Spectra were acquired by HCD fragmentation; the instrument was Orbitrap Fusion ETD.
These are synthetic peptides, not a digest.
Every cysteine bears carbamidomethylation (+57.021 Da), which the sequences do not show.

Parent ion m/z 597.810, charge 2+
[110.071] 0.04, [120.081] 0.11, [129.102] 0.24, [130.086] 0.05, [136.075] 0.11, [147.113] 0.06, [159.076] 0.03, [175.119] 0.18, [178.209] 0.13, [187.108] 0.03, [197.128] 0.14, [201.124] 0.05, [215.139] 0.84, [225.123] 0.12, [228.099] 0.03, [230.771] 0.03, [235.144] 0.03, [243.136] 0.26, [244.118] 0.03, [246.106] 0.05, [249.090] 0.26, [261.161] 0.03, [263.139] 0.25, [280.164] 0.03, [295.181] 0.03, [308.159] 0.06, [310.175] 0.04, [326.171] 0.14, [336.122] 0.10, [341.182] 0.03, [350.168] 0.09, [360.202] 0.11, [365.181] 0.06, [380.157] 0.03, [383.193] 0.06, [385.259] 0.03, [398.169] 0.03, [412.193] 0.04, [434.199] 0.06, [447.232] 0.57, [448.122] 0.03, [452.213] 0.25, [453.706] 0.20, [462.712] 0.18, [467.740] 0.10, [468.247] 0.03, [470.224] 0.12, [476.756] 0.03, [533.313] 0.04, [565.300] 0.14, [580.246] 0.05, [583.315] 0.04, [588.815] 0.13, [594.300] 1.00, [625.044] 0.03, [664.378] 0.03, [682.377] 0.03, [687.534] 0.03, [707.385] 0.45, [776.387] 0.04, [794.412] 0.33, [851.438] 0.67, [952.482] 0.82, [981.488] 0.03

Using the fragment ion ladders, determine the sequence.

Neutral mass 1193.605 Da (precursor m/z 597.810, 2+).

y series, C-terminal residue first, counted from water plus a proton (19.018):
y1 175.119: +156.101 = R
y3 360.202: +185.083 = a gap (could be A + N, or G + Q, in either order)
y4 447.232: +87.030 = S
y5 594.300: +147.068 = F
y6 707.385: +113.085 = L/I
y7 794.412: +87.027 = S
y8 851.438: +57.026 = G
y9 952.482: +101.044 = T
Delta (MH+ - last y): 242.13 = a gap (could be E + L/I, or K + N, in either order)

Result: [242.13 Da]TGSLFS[185.083 Da]R, incomplete where a mass is shown. Mass does not tell L from I, so L stands for either.

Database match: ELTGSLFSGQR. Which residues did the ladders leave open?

242.13 = EL (calculated 242.127)
185.083 = GQ (calculated 185.080)
Peptide mass: 1193.604 Da (calculated).

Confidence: 99%
Peak annotations: immonium F = 120.081; internal-TG = 159.076; y1 = 175.119; internal-SL = 201.124; a2 = 215.139; b2-H2O = 225.123; b2 = 243.136; internal-LF = 261.161; b3-H2O = 326.171; y3 = 360.202; b4-H2O = 383.193; y4 = 447.232; y9-H2O++ = 467.740; b5-H2O = 470.224; y5 = 594.300; y6 = 707.385; y7 = 794.412; y8 = 851.438; y9 = 952.482